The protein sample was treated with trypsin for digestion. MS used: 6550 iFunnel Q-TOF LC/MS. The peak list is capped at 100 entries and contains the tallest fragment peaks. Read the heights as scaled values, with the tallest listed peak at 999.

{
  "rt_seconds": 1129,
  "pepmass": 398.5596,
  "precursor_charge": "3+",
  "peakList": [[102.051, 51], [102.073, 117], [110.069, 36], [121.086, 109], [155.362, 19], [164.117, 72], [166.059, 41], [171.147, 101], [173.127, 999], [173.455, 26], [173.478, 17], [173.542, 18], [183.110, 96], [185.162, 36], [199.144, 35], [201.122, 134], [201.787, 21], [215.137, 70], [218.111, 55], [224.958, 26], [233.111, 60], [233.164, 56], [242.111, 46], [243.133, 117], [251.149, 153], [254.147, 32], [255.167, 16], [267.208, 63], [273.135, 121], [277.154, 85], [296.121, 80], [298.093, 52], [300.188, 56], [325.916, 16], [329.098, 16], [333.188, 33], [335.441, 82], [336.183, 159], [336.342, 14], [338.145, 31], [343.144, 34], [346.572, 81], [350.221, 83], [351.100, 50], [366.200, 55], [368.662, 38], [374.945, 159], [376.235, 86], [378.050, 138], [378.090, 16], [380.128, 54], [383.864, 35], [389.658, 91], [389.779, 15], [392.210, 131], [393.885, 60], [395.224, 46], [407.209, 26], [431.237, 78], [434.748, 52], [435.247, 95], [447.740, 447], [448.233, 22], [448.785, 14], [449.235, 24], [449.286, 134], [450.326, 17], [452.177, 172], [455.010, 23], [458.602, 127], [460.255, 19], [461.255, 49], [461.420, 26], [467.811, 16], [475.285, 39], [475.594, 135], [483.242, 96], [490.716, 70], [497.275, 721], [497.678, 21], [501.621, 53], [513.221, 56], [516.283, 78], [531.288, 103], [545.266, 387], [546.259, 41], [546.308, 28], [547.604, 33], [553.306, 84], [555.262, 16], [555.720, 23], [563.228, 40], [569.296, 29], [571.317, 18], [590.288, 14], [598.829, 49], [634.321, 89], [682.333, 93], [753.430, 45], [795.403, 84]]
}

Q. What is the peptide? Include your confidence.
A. SIVVIHPDTGR
Posterior probability: 0.99

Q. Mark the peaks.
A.
mz,ion
173.127,a2
497.275,y9++
447.740,y8++
545.266,y5
449.286,VVIH internal
201.122,b2
273.135,y5++
183.110,b2-H2O
682.333,y6
795.403,y7
431.237,b8++
300.188,b3
110.069,imm H
333.188,y3

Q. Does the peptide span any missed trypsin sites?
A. Count: 0.

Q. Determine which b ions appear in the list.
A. b2, b3 and b8.